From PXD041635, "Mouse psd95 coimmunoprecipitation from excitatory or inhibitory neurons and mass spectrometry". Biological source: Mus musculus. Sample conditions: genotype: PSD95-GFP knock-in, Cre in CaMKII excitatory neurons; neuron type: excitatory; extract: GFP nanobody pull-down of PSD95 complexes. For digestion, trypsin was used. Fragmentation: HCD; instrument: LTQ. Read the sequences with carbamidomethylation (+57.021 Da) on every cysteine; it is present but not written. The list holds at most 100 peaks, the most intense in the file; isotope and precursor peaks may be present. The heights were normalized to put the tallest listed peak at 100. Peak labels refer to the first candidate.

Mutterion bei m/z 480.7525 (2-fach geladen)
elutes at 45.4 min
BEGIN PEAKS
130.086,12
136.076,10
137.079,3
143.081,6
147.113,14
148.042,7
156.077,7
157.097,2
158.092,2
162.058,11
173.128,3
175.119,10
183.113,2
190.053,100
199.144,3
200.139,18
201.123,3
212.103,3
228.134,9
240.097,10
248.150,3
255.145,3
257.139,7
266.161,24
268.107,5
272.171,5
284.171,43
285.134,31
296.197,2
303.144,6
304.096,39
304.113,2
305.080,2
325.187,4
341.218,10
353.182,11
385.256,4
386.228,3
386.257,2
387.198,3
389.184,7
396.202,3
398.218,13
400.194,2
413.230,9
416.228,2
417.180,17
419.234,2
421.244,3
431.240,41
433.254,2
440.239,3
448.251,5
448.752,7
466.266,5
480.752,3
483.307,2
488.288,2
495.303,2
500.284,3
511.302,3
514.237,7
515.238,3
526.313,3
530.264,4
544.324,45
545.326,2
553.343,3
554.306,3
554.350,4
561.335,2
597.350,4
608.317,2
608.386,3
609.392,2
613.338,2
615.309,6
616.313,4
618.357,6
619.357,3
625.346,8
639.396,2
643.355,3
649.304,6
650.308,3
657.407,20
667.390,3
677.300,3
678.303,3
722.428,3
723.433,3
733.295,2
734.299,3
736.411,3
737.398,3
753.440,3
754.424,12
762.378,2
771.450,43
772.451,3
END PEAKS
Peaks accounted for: 147.113 = y1 | 284.171 = y2 | 431.240 = y3 | 544.324 = y4 | 657.407 = y5 | 771.450 = y6 | 386.228 = y6^2 | 190.053 = b1 | 304.096 = b2 | 417.180 = b3 | 530.264 = b4 | 130.086 = y1-NH3 | 266.161 = y2-H2O | 413.230 = y3-H2O | 526.313 = y4-H2O | 754.424 = y6-NH3 | 240.097 = b2-CH4SO | 353.182 = b3-CH4SO | 466.266 = b4-CH4SO | 613.338 = b5-CH4SO | 162.058 = a1 | 389.184 = a3 | 448.752 = parent-CH4SO^2 | 480.752 = parent^2 | 200.139 = internal NL-CO | 228.134 = internal NL | 257.139 = internal FH-CO | 285.134 = internal FH | 341.218 = internal NLI | 398.218 = internal IFH | 488.288 = internal NLIF | 511.302 = internal LIFH | 545.326 = y4 isotope | 772.451 = y6 isotope
Peptide candidates:
#1 (+42.01)-M(+15.99)NLIFHK	firm
Modifications: acetylation on the N-terminus and oxidation on M1 | Chemical formula: C44H69N11O11S | Calculated mass: 959.4899 Da | Error: +0.6 ppm | Matched intensity: 71% | Cleavages seen: 6 of 6 | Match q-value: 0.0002 | From protein: DLG associated protein 1 (Dlgap1, Q3UVU8) | Location: 1-7 | Organism: Mus musculus | Neutral mass: 959.490 Da
Probable second peptide in the scan: RNENYFDDIPR [z=3] - 175.119 = y1 | 272.171 = y2 | 385.256 = y3 | 400.194 = b3 | 500.284 = y4 | 514.237 = b4 | 615.309 = y5 | 677.300 = b5 | 762.378 = y6